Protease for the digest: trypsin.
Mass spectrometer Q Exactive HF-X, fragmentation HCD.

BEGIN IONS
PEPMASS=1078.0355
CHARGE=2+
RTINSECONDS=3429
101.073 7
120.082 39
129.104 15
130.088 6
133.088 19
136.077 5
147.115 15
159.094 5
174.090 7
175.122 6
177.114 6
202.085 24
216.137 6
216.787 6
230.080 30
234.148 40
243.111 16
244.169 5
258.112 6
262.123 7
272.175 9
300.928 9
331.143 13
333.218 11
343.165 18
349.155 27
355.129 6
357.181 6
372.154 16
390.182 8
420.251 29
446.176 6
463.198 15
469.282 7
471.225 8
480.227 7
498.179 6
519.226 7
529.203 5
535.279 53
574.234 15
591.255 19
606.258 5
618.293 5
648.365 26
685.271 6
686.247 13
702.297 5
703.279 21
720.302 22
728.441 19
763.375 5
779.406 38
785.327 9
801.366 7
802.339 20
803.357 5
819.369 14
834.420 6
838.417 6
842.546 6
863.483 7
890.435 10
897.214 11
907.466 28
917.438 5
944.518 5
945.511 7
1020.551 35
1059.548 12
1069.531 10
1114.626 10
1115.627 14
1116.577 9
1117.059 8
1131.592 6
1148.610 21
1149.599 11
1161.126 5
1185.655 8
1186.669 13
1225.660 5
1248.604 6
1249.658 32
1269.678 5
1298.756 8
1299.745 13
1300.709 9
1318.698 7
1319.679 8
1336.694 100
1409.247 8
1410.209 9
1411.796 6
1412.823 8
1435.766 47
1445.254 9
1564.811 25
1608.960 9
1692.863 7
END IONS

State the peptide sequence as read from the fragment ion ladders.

A precursor at m/z 1078.0355 with charge 2+ means a neutral mass of 2154.056 Da.

y ladder, starting at 19.018 for water plus a proton, read from the C-terminus:
y1 147.115: +128.097 = K
y2 234.148: +87.033 = S
y(n) 648.365: +414.217 = a gap, left open
y(n) 779.406: +131.041 = M
y(n) 907.466: +128.060 = Q
y(n) 1020.551: +113.085 = L/I
y(n) 1148.610: +128.059 = Q
y(n) 1249.658: +101.048 = T
y(n) 1336.694: +87.036 = S
y(n) 1435.766: +99.072 = V
y(n) 1564.811: +129.045 = E
y(n) 1692.863: +128.052 = Q
Final y -> MH+: 462.20 = a gap, left open

b series, reading in from the N-terminus, initial value a proton (1.007):
b2 202.085: +201.078 = a mass that would fit N + S
b3 349.155: +147.070 = F
b4 463.198: +114.043 = N
b5 591.255: +128.057 = Q
b6 720.302: +129.047 = E
b7 819.369: +99.067 = V
b(n) 1248.604: +429.235 = a gap, left open

From these steps alone: [201.078 Da]FNQEVSTQLQM[414.217 Da]SK. L = Leu or Ile.

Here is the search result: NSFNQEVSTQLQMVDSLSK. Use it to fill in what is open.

NS accounts for the 201.078 gap (calc. 201.075).
VDSL accounts for the 414.217 gap (calc. 414.211).
The peptide's calculated mass is 2154.026 Da.

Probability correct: 0.99
Explained peaks:
ion	m/z
y12	1336.694
y13	1435.766
y2	234.148
immonium F	120.082
y7	779.406
y9	1020.551
y11	1249.658
y8	907.466
b3	349.155
y6	648.365
y14	1564.811
b2	202.085
b6	720.302
b6-NH3	703.279
y10	1148.610
b7-NH3	802.339
b5	591.255
int. NQE	372.154
int. NQ	243.111
y1-H2O	129.104
b4	463.198
b5-NH3	574.234
y1	147.115
b7	819.369
b3-H2O	331.143
y8-NH3	890.435
parent-NH3 2+	1069.531
y12-NH3	1319.679
int. NQEV	471.225
int. FNQ	390.182
int. FNQE	519.226
a2	174.090
immonium Q	101.073
y15	1692.863
b7-H2O	801.366
int. FN	262.123
int. QE	258.112
int. QEV	357.181
y10-NH3	1131.592
b11	1248.604
b4-NH3	446.176
y2-H2O	216.137
y1-NH3	130.088
y15-NH3 2+	838.417
b6-H2O	702.297